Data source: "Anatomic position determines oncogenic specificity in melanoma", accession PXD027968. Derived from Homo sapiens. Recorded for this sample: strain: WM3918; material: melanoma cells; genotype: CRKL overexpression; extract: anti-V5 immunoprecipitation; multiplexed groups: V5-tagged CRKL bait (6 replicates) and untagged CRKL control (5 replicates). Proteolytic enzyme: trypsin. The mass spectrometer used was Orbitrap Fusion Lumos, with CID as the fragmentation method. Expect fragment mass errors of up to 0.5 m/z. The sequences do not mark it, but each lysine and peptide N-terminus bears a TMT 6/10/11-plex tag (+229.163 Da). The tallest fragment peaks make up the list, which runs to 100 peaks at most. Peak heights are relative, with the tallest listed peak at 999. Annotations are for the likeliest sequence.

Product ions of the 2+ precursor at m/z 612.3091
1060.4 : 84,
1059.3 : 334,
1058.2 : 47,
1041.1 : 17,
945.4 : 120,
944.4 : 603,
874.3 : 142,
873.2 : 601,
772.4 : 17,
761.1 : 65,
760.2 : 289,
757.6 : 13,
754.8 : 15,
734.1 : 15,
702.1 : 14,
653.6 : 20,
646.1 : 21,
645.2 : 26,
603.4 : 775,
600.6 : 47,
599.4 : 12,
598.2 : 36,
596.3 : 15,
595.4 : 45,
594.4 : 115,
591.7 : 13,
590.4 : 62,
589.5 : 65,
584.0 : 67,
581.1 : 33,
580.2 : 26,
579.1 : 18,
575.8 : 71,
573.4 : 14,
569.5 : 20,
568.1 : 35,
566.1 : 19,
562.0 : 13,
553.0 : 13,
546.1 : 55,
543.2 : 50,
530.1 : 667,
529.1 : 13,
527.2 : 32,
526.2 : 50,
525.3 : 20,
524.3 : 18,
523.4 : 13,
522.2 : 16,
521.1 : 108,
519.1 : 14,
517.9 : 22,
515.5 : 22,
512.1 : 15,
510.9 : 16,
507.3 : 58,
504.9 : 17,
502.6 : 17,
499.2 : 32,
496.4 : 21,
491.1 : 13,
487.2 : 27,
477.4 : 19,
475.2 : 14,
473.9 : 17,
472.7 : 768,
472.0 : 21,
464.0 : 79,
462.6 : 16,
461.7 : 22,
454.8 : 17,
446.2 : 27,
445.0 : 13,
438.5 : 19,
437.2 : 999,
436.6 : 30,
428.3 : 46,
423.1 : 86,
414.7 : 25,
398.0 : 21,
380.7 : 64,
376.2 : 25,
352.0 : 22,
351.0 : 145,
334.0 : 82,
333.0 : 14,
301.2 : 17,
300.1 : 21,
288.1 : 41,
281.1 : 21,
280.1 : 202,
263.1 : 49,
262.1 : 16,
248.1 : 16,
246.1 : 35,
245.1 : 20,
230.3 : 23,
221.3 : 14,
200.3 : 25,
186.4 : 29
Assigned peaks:
ion	m/z
y2 +NF	280.1
y3 +A	351.0
y4 +I	464.0
b4	645.2
b5 +D	760.2
b6 +I	873.2
b7 +A	944.4
y3-NH3	334.0
prec-H2O++	603.4
y3 M+1	352.0
b5 M+1	761.1
b6 M+1	874.3
b7 M+1	945.4
Putative peptide: ATENDIANF
Estimated probability: 99%
Next best: none close
Molecular formula: C50[13C]4H83N12[15N]O19
Calculated monoisotopic mass: 1222.6033 Da
Error: +0.3 ppm
Share of listed intensity explained: 38%
Backbone bonds with an ion: 4 of 8
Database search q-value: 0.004
Source protein: Heterogeneous nuclear ribonucleoprotein H3 (HNRNPH3, P31942)
Protein positions: 206-214
Neutral mass: 1222.604 Da
Stretches of unproven order: A1-N4, N8-F9